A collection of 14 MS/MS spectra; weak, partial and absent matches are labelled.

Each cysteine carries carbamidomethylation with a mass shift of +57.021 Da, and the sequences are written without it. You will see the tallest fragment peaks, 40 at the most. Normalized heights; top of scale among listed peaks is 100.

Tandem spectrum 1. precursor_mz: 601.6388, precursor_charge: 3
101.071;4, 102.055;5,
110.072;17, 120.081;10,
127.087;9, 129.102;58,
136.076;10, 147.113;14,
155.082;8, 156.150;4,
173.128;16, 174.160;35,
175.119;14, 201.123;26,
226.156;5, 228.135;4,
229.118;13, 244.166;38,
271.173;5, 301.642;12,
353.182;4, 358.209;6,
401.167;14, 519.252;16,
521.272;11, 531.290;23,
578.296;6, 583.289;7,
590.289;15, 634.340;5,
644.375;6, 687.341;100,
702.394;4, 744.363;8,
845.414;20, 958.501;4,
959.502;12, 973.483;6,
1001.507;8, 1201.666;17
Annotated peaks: [(175.119, "y1"), (519.252, "y5"), (590.289, "y6"), (687.341, "y7"), (744.363, "y8"), (155.082, "b2"), (521.272, "b6"), (578.296, "b7"), (845.414, "b10"), (958.501, "b11"), (127.087, "a2"), (102.055, "imm. E")]
Putative peptide: GPP(ox)GPVGPP(ox)GLTGPAGETGR
Conf.: 60%
Observed mass: 1801.895 Da

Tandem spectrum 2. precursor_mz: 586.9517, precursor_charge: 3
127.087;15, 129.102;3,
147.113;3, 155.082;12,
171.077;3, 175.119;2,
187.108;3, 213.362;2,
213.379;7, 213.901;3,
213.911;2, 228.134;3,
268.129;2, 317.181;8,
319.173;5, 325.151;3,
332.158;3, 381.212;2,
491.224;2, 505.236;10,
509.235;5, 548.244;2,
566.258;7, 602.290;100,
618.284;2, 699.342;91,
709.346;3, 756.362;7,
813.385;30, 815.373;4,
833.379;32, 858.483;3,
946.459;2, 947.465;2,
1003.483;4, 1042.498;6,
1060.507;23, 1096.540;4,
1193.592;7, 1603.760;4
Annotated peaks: [(175.119, "y1"), (319.173, "y3"), (505.236, "y5"), (602.290, "y6"), (699.342, "y7"), (756.362, "y8"), (813.385, "y9"), (1096.540, "y12"), (1193.592, "y13"), (155.082, "b2"), (268.129, "b3"), (325.151, "b4"), (509.235, "b6"), (566.258, "b7"), (833.379, "b10"), (946.459, "b11"), (1003.483, "b12"), (1060.507, "b13"), (709.346, "y16-NH3++"), (491.224, "b6-H2O"), (548.244, "b7-H2O"), (815.373, "b10-H2O"), (1042.498, "b13-H2O"), (127.087, "a2"), (171.077, "internal P(ox)G"), (228.134, "internal GLG"), (381.212, "internal PP(ox)GL"), (947.465, "b11 M+1")]
Putative peptide: GPP(ox)GPSGPP(ox)GLGGPPGESGR
Conf.: 70%
Observed mass: 1757.833 Da

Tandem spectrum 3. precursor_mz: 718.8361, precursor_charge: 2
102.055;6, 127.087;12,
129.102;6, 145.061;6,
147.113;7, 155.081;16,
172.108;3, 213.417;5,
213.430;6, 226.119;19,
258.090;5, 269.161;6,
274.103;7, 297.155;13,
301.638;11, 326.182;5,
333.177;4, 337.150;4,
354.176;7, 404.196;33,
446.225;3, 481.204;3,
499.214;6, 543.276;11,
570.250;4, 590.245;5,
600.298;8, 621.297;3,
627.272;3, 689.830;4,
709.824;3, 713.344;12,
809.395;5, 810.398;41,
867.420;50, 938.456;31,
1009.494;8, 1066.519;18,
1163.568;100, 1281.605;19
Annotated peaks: [(147.113, "y1"), (333.177, "y3"), (446.225, "y4"), (543.276, "y5"), (600.298, "y6"), (713.344, "y7"), (810.398, "y8"), (867.420, "y9"), (938.456, "y10"), (1009.494, "y11"), (1066.519, "y12"), (1163.568, "y13"), (145.061, "b2"), (274.103, "b3"), (499.214, "b6"), (570.250, "b7"), (627.272, "b8"), (129.102, "y1-H2O"), (481.204, "b6-H2O"), (709.824, "parent-H2O++"), (127.087, "internal PG-CO"), (155.081, "internal PG"), (226.119, "internal PGA"), (297.155, "internal PGAA"), (354.176, "internal PGAAG"), (102.055, "imm. E")]
Putative peptide: SGEPGAAGPP(ox)GPP(ox)GEK
Conf.: 75%
Observed mass: 1435.658 Da

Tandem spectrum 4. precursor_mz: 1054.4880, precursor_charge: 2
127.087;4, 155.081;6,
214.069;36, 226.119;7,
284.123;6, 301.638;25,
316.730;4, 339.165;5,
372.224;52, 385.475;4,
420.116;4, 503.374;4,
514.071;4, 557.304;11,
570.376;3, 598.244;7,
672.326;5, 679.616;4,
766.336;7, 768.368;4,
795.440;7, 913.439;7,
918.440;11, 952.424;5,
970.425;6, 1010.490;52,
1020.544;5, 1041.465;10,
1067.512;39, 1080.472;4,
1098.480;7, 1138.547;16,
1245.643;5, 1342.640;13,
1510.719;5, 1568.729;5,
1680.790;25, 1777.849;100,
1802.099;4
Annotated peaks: [(372.224, "y4"), (557.304, "y6"), (672.326, "y7"), (913.439, "y10"), (1010.490, "y11"), (1067.512, "y12"), (1138.547, "y13"), (1342.640, "y15"), (1510.719, "y17"), (1680.790, "y19"), (1777.849, "y20"), (598.244, "b7"), (766.336, "b9"), (970.425, "b11"), (1041.465, "b12"), (1098.480, "b13"), (952.424, "b11-H2O"), (1080.472, "b13-H2O"), (127.087, "internal GP-CO"), (155.081, "internal GP"), (226.119, "internal QP"), (339.165, "internal P(ox)GPA")]
Putative peptide: GESGPP(ox)GPAGFAGPP(ox)GADGQPGAK
Conf.: 40%
Observed mass: 2106.961 Da

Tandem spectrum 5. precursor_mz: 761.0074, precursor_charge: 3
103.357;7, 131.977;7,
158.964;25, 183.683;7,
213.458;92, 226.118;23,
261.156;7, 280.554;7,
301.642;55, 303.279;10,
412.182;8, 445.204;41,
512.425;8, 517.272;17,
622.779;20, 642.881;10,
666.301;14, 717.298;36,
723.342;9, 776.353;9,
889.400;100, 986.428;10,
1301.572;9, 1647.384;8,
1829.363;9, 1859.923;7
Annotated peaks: [(261.156, "y3"), (517.272, "y6"), (776.353, "y9"), (889.400, "y10"), (445.204, "y10++"), (622.779, "y14++"), (1301.572, "y15"), (412.182, "b5"), (226.118, "internal PGA")]
Putative peptide: GEPGAP(ox)GQAGAAGPSGNP(ox)GSDGQAGGK
Conf.: 35%
Observed mass: 2280.000 Da

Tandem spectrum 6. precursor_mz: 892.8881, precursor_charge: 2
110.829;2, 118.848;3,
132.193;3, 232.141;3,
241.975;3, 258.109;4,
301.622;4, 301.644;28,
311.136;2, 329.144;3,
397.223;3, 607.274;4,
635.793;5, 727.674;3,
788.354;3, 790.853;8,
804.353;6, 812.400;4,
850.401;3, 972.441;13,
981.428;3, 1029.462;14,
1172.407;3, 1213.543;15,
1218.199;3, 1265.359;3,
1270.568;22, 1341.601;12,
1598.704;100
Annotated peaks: [(232.141, "y2"), (804.353, "y8"), (972.441, "y10"), (1029.462, "y11"), (1213.543, "y13"), (607.274, "y13++"), (1270.568, "y14"), (635.793, "y14++"), (1341.601, "y15"), (1598.704, "y18"), (981.428, "b12"), (790.853, "y18-H2O++"), (258.109, "internal P(ox)GS"), (329.144, "internal P(ox)GSA")]
Putative peptide: GEP(ox)GSAGPSGPAGP(ox)SGEEGR
Conf.: 35%
Observed mass: 1783.762 Da

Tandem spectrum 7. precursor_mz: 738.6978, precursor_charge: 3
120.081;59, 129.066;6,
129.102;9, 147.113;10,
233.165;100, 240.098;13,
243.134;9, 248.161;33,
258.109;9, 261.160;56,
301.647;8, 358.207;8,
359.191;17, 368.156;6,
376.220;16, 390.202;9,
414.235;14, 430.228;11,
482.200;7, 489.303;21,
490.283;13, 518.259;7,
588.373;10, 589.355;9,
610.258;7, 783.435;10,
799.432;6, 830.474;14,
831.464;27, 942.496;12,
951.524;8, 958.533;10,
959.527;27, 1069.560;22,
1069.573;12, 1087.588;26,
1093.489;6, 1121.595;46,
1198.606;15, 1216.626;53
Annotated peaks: [(147.113, "y1"), (414.235, "y4"), (783.435, "y9"), (951.524, "y11"), (1121.595, "y13"), (1093.489, "b14"), (129.102, "y1-H2O")]
Putative peptide: GDAGPP(ox)GAAGPTGAP(ox)GPAGALGAP(ox)GPK
Conf.: 30%
Observed mass: 2213.072 Da

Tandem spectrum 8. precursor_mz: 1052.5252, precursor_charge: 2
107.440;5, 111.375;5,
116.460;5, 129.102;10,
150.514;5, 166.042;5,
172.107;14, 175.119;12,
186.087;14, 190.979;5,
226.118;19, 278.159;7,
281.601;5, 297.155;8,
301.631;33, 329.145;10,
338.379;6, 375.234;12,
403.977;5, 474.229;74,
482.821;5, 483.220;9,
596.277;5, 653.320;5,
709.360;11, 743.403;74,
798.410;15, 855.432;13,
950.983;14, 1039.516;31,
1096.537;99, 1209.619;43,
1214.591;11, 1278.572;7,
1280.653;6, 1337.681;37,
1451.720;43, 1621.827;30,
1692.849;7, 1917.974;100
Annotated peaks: [(175.119, "y1"), (474.229, "y4"), (798.410, "y8"), (855.432, "y9"), (1039.516, "y11"), (1096.537, "y12"), (1209.619, "y13"), (1280.653, "y14"), (1337.681, "y15"), (1451.720, "y16"), (1621.827, "y18"), (1692.849, "y19"), (1917.974, "y22"), (483.220, "b6"), (653.320, "b8"), (950.983, "y22-NH3++"), (226.118, "internal PGA"), (297.155, "internal PGAA")]
Putative peptide: GEPGAAGLNGALGPSGPGGIP(ox)GER
Conf.: 70%
Observed mass: 2103.036 Da

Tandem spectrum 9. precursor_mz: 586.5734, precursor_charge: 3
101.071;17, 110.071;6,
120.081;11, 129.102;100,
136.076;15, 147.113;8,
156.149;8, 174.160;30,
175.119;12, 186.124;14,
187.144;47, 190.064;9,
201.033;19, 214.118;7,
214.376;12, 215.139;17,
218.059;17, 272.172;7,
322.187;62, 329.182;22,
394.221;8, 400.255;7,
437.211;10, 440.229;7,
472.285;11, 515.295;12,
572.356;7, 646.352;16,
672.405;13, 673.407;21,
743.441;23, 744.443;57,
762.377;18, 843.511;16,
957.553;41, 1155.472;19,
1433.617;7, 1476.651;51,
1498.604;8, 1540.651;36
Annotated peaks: [(175.119, "y1"), (322.187, "y2"), (437.211, "y3"), (1540.651, "y13"), (218.059, "b2"), (190.064, "a2"), (120.081, "imm. F")]
Putative peptide: GCP(ox)GCPMPTPLDDFR with a sodium ion in place of a proton (+21.982 Da); the site is not settled
Conf.: 25%
Could also be: GCPGCPM(ox)PTPLDDFR and a sodium ion in place of a proton (+21.982 Da), position not fixed by the fragments, probability 10%
Observed mass: 1756.698 Da

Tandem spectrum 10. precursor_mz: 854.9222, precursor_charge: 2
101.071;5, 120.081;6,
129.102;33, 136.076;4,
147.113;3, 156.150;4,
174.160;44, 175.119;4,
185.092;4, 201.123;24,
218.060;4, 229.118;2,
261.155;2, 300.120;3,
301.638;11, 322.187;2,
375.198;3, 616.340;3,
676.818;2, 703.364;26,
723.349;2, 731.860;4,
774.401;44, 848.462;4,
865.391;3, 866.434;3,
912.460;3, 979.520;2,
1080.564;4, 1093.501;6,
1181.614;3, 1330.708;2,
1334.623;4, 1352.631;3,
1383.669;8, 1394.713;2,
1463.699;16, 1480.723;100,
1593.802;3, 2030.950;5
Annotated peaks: [(147.113, "y1"), (261.155, "y2"), (375.198, "y3"), (616.340, "y5"), (866.434, "y7"), (979.520, "y8"), (1080.564, "y9"), (1181.614, "y10"), (1383.669, "y12"), (1480.723, "y13"), (1593.802, "y14"), (229.118, "b2"), (1093.501, "b10"), (129.102, "y1-H2O"), (1463.699, "y13-NH3"), (731.860, "y13-H2O++"), (201.123, "a2"), (185.092, "internal PS"), (300.120, "internal PSD"), (101.071, "imm. Q")]
Putative peptide: DIPSDTTLLDLQNNK + a sodium ion in place of a proton (+21.982 Da) (site open)
Conf.: 90%
Observed mass: 1707.830 Da

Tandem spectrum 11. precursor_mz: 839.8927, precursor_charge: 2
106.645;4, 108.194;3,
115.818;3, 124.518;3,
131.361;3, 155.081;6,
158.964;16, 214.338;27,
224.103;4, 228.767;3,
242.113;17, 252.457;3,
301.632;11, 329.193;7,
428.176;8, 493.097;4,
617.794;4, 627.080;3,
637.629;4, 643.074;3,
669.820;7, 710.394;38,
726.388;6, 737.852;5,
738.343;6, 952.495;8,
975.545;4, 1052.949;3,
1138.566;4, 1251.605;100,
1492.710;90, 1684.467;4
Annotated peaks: [(329.193, "y3"), (710.394, "y7"), (952.495, "y10"), (1138.566, "y12"), (1251.605, "y13"), (669.820, "y14++"), (1492.710, "y16"), (428.176, "b5"), (617.794, "y13-NH3++"), (737.852, "y16-H2O++"), (738.343, "y16-NH3++"), (155.081, "internal PG"), (224.103, "internal PGS-H2O"), (242.113, "internal PGS")]
Putative peptide: GEPGSP(ox)GENGAPGQVGPR
Conf.: 40%
Observed mass: 1677.771 Da

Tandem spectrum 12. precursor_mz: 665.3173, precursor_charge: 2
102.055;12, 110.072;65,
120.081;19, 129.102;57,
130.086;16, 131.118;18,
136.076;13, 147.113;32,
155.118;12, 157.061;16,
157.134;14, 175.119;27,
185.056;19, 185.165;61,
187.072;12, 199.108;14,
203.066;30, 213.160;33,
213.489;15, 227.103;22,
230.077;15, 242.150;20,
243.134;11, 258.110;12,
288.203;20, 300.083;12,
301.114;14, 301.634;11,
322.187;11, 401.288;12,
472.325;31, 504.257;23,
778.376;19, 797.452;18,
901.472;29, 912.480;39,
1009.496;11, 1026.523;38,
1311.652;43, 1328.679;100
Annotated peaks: [(175.119, "y1"), (288.203, "y2"), (401.288, "y3"), (472.325, "y4"), (797.452, "y7"), (912.480, "y8"), (1026.523, "y9"), (203.066, "b2"), (1009.496, "y9-NH3"), (185.056, "b2-H2O")]
Putative peptide: SDTNDN(-nh3)DIALLR
Conf.: 70%
Observed mass: 1328.620 Da

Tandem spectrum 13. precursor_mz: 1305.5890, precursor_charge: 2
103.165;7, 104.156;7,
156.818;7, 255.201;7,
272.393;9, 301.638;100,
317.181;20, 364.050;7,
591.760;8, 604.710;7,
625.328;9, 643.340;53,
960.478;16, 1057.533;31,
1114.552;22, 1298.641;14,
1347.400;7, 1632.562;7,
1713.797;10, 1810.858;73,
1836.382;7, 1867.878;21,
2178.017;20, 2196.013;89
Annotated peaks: [(317.181, "y3"), (643.340, "y7"), (960.478, "y10"), (1057.533, "y11"), (1114.552, "y12"), (1298.641, "y14"), (1713.797, "y19"), (1810.858, "y20"), (1867.878, "y21"), (2196.013, "y25"), (2178.017, "y25-H2O")]
Putative peptide: GNDGAP(ox)GSAGPP(ox)GSTGPSGPP(ox)GFP(ox)GGVGP(ox)K
Conf.: 35%
Observed mass: 2609.163 Da

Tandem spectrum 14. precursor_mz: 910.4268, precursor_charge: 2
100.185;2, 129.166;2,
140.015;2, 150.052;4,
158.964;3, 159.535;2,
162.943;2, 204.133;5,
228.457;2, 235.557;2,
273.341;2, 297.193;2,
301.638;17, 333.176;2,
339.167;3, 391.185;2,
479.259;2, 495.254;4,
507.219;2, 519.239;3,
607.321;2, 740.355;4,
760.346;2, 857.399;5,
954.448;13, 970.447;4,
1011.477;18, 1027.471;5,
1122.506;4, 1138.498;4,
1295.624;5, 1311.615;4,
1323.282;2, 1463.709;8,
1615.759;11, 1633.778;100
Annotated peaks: [(204.133, "y2"), (333.176, "y3"), (519.239, "y5"), (760.346, "y8"), (857.399, "y9"), (954.448, "y10"), (1011.477, "y11"), (1295.624, "y14"), (1463.709, "y16"), (1633.778, "y18"), (1122.506, "y12-NH3"), (1615.759, "y18-H2O"), (507.219, "b6-H2O"), (339.167, "internal P(ox)GPA"), (495.254, "internal P(ox)GPAGV")]
Putative peptide: GEP(ox)GPAGVQGPPGPSGEEGK
Conf.: 65%
Observed mass: 1818.839 Da

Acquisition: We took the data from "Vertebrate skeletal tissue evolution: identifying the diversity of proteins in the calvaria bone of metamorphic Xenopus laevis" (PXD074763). Origin (species): Xenopus laevis. The digest was prepared with trypsin. Acquisition was done on Q Exactive HF-X. Where isotope peaks gave a fragment's charge, it was converted to its singly charged m/z.